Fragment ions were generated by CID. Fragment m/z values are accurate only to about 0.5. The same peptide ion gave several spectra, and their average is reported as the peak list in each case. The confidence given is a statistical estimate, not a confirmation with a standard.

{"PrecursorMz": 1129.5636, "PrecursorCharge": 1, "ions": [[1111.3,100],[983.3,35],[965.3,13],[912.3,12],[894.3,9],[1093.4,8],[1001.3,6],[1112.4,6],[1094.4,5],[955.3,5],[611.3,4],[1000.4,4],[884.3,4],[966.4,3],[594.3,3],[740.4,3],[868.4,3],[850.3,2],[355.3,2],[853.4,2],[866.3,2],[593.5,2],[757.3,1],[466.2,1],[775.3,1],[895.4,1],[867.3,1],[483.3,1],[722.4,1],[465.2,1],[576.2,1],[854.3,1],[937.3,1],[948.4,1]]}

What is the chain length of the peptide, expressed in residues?
9 amino acid residues.

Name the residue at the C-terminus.
Lysine, K.

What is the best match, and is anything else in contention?
EFIEQQHAK - 0.99

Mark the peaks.
611.3 (y5), 740.4 (y6), 853.4 (y7), 1000.4 (y8), 912.3 (b7), 983.3 (b8), 894.3 (b7-18), 965.3 (b8-18), 1111.3 (prec-18), 854.3 (y7 13C), 966.4 (b8-18 13C)

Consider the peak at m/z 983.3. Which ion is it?
m/z 983.3: b8, the first 8 residues (EFIEQQHA), charge 1+.

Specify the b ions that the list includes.
b7 and b8.

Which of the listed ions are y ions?
y5, y6, y7 and y8.

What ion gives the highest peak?
The signal at m/z 1111.3 corresponds to prec-18, namely the whole peptide after loss of water.